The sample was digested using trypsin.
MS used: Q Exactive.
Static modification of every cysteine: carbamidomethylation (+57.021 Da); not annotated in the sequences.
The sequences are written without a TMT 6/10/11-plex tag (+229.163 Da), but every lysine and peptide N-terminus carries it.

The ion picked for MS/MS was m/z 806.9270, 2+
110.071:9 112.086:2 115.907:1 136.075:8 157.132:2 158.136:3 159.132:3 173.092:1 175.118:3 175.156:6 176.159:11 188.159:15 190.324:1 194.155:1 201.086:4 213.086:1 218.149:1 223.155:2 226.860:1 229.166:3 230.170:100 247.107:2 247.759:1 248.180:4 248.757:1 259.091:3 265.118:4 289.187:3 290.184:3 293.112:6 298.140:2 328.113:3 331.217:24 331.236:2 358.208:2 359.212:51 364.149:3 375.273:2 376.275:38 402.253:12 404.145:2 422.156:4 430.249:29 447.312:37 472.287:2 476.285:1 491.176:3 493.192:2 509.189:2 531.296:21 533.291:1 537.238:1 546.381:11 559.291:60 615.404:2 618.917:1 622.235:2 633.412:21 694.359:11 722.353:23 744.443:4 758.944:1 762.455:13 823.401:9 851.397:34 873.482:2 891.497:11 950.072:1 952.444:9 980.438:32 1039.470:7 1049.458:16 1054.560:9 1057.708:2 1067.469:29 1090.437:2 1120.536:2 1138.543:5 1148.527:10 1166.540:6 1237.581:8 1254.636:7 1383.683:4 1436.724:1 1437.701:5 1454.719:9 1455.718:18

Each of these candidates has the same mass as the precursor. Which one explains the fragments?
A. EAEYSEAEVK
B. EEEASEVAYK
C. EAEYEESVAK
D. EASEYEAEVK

C.

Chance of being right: 0.99
Peak assignments:
- intact tag, 230.17
- b3, 559.29
- b1, 359.21
- y1, 376.28
- y2, 447.31
- b5, 851.40
- b6, 980.44
- b7, 1067.47
- b2, 430.25
- a1, 331.22
- b4, 722.35
- y4, 633.41
- a3, 531.30
- b7-H2O, 1049.46
- y5, 762.46
- a2, 402.25
- y3, 546.38
- a4, 694.36
- y6, 891.50
- b8-H2O, 1148.53
- a6, 952.44
- y7, 1054.56
- a5, 823.40
- imm Y, 136.08
- b9, 1237.58
- y9, 1254.64
- a7, 1039.47
- int(EY), 293.11
- b8, 1166.54
- a8, 1138.54
- y5-H2O, 744.44
- int(AE), 201.09
- int(EY-CO), 265.12
- int(EYE), 422.16
- int(EE), 259.09
- int(AEY), 364.15
- y4-H2O, 615.40
- int(EYE-H2O), 404.15
- y6-H2O, 873.48
- int(AEYE), 493.19
- int(YEES), 509.19
- int(AE-CO), 173.09